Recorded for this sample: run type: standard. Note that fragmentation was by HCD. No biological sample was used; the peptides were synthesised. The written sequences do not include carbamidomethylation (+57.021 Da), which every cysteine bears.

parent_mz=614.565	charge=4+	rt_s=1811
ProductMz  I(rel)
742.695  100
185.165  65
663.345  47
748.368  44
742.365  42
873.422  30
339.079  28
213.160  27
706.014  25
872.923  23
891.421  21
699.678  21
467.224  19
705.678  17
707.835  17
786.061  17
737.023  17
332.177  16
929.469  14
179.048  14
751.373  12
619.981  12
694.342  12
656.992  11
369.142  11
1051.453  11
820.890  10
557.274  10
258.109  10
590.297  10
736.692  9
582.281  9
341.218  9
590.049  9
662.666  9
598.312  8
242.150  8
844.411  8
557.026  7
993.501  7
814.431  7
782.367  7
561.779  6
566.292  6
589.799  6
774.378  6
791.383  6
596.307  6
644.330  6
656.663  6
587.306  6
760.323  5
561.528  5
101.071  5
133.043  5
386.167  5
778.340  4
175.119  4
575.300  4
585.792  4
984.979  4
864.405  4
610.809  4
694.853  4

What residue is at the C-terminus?
Residue: arginine (R).

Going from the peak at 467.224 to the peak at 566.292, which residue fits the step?
That is a gap of 99.068, so it matches valine (V) (residue mass 99.068).

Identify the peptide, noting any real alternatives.
VLQEQLGWNTHKETQPVYER
Probability correct: 0.99

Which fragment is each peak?
mz,ion
101.071,Imm-Q
175.119,y1+
185.165,a2+
213.160,b2+
242.150,int. LQ
258.109,int. QE
332.177,y5++
341.218,b3+
386.167,int. QEQ
467.224,y3+
561.528,y18++++
561.779,y18++++ isotope
566.292,y4+
575.300,y9++
582.281,y14+++
589.799,y19++++
590.049,y19++++ isotope
590.297,y19++++ 2nd isotope
598.312,b5+
619.981,y15+++
662.666,y16+++
663.345,y5+
705.678,y17+++
706.014,y17+++ isotope
742.365,y12-H2O++
748.368,y18+++
751.373,y12++
774.378,y6-NH3+
786.061,y19+++
844.411,y13++
864.405,y14-NH3++
872.923,y14++
873.422,y14++ isotope
929.469,y15++
984.979,y16-NH3++
993.501,y16++